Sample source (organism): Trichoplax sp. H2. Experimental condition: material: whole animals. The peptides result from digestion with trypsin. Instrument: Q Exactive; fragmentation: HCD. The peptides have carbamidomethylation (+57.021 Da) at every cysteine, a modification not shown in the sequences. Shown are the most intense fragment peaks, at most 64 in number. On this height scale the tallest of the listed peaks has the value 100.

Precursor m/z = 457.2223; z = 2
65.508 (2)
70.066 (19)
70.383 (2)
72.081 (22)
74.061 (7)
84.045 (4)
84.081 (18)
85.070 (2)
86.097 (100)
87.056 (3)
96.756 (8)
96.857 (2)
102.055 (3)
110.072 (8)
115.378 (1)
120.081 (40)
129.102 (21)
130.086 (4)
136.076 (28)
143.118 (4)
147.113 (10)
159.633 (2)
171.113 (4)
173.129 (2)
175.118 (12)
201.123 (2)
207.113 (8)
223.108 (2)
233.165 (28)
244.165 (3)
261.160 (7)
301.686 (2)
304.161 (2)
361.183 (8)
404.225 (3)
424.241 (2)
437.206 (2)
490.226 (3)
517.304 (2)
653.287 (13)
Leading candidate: LFYEGER - 95%
Mods: none
Elemental formula: C42H60N10O13
Theoretical neutral mass: 912.4341 Da
Share of listed intensity explained: 60%
Bonds covered: 5 of 6
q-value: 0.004
Protein: VWFC domain-containing protein (TRIADDRAFT_64394, B3SCG0)
Position in protein: 893-899
Precursor neutral mass: 912.430 Da
Stretches of unproven order: L1-F2
Annotated peaks:
65.508 (2) ?
70.066 (19) ?
70.383 (2) ?
72.081 (22) ?
74.061 (7) ?
84.045 (4) imm. E-H2O
84.081 (18) ?
85.070 (2) ?
86.097 (100) imm. L/I
87.056 (3) ?
96.756 (8) ?
96.857 (2) ?
102.055 (3) imm. E
110.072 (8) ?
115.378 (1) ?
120.081 (40) imm. F
129.102 (21) ?
130.086 (4) ?
136.076 (28) imm. Y
143.118 (4) ?
147.113 (10) ?
159.633 (2) ?
171.113 (4) ?
173.129 (2) ?
175.118 (12) y1
201.123 (2) ?
207.113 (8) ?
223.108 (2) ?
233.165 (28) a2
244.165 (3) ?
261.160 (7) b2
301.686 (2) ?
304.161 (2) y2
361.183 (8) y3
404.225 (3) ?
424.241 (2) ?
437.206 (2) ?
490.226 (3) y4
517.304 (2) ?
653.287 (13) y5